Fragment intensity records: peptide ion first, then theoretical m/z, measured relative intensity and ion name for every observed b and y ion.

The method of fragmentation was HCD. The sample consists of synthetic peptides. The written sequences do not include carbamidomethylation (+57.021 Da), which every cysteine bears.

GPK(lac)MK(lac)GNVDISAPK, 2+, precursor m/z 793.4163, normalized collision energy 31
147.113	223	y1
155.081	326	b2
244.166	395	y2
315.203	206	y3
355.198	999	b3
402.235	150	y4
429.213	156	b7++
515.319	205	y5
536.261	24	b9++
630.346	48	y6
716.379	190	y12++
743.376	24	b6
764.906	215	y13++
843.457	49	y8
900.479	836	y9
1071.514	15	b9
1100.595	242	y10
1231.635	360	y11
1431.751	205	y12

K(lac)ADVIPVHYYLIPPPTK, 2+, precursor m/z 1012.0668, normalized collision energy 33
147.113	46	y1
248.160	33	y2
272.160	148	b2
345.213	125	y3
387.187	436	b3
442.266	519	y4
486.256	215	b4
539.319	999	y5
599.340	55	b5
614.840	22	y10++
652.403	26	y6
696.393	24	b6
712.900	60	y12++
769.443	20	y13++
928.550	42	y8
932.520	51	b8
1091.614	44	y9
1095.583	66	b9
1228.672	32	y10
1258.647	99	b10
1371.731	221	b11
1424.794	174	y12
1484.815	213	b12

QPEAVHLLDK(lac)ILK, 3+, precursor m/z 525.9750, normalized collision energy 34
147.113	541	y1
260.197	389	y2
373.281	184	y3
526.329	604	y8++
573.397	208	y4
575.863	89	y9++
611.382	94	y10++
675.903	149	y11++
688.424	441	y5
801.508	999	y6
914.592	847	y7
1003.521	149	b9
1051.651	114	y8

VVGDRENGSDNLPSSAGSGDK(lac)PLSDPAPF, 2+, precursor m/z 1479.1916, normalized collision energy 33
263.139	999	y2
431.229	97	y4
843.425	124	y8
1029.460	133	b10
1143.503	141	b11
1256.587	145	b12

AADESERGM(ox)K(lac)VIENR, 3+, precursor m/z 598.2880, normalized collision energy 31
143.081	895	b2
175.119	94	y1
258.108	260	b3
266.148	13	y4++
289.162	244	y2
315.682	4	y5++
387.151	12	b4
415.740	23	y6++
418.204	117	y3
474.183	33	b5
482.195	34	b9++
531.289	587	y4
595.819	131	y9++
630.357	209	y5
631.788	4	b11++
660.340	105	y10++
703.856	485	y11++
759.327	33	b7
768.378	394	y12++
816.348	18	b8
825.891	999	y13++
830.473	58	y6
861.410	332	y14++
963.384	37	b9
977.508	7	y7
1163.500	50	b10
1262.568	20	b11

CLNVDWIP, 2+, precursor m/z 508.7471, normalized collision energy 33
116.071	999	y1
229.155	24	y2
274.122	193	b2
388.165	278	b3
487.233	132	b4
602.260	166	b5
788.340	93	b6

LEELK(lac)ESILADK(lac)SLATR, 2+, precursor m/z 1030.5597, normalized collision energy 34
175.119	647	y1
243.134	444	b2
276.167	68	y2
347.204	88	y3
372.177	516	b3
460.288	71	y4
485.261	106	b4
547.320	139	y5
685.377	90	b5
747.436	536	y6
857.461	135	b14++
862.463	301	y7
901.451	91	b7
933.500	623	y8
1014.535	265	b8
1046.584	895	y9
1159.668	338	y10
1246.700	999	y11
1375.743	885	y12
1575.859	355	y13

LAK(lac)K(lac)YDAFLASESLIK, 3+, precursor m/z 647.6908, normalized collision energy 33
147.113	155	y1
185.128	56	b2
260.197	168	y2
373.281	73	y3
385.245	209	b3
432.229	113	b6++
460.313	142	y4
467.748	68	b7++
541.282	48	b8++
585.361	161	b4
589.356	94	y5
676.388	599	y6
741.380	23	b12++
747.425	999	y7
748.424	414	b5
860.509	438	y8
863.451	166	b6
934.488	308	b7
1007.577	98	y9
1078.614	31	y10
1081.556	182	b8
1194.641	30	b9

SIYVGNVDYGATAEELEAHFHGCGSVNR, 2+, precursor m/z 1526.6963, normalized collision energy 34
175.119	363	y1
201.123	428	b2
289.162	180	y2
364.187	695	b3
692.314	172	y6
749.336	999	y7
886.395	893	y8
1033.463	699	y9
1102.993	227	y20++
1170.522	356	y10
1241.559	552	y11
1370.602	210	y12
1612.729	191	y14

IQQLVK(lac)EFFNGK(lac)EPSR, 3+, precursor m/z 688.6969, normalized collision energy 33
175.119	143	y1
180.106	8	y3++
242.150	366	b2
262.151	35	y2
344.685	22	y5++
359.204	734	y3
370.208	387	b3
373.196	25	y6++
391.742	49	b6++
430.217	12	y7++
483.293	235	b4
488.246	380	y4
529.798	10	b8++
582.361	254	b5
688.362	352	y5
741.865	9	y11++
745.384	771	y6
782.477	98	b6
859.427	999	y7
911.520	154	b7
945.486	17	b15++
1006.495	572	y8
1058.588	79	b8
1153.564	255	y9
1205.656	13	b9
1282.606	171	y10
1482.722	47	y11
1581.791	20	y12

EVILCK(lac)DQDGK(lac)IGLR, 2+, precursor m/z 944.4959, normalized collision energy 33
175.119	354	y1
229.118	999	b2
288.203	84	y2
342.202	537	b3
345.224	743	y3
455.286	115	b4
458.309	353	y4
637.341	29	y10++
658.425	66	y5
715.446	739	y6
830.473	327	y7
958.532	479	y8
1073.559	955	y9
1273.675	719	y10

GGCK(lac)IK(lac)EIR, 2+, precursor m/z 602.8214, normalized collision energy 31
115.050	57	b2
175.119	552	y1
275.081	19	b3
288.203	366	y2
365.727	13	y5++
417.246	456	y3
465.785	103	y6++
475.197	52	b4
515.766	6	b8++
574.311	254	y8++
588.281	28	b5
617.362	999	y4
730.446	962	y5
788.397	3	b6
930.562	492	y6
1147.614	24	y8

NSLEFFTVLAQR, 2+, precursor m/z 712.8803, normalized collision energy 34
175.119	378	y1
202.082	381	b2
303.178	61	y2
315.166	397	b3
374.215	214	y3
444.209	142	b4
487.299	290	y4
586.367	216	y5
687.415	672	y6
834.483	796	y7
981.552	999	y8
1051.546	60	b9
1110.594	928	y9
1223.678	265	y10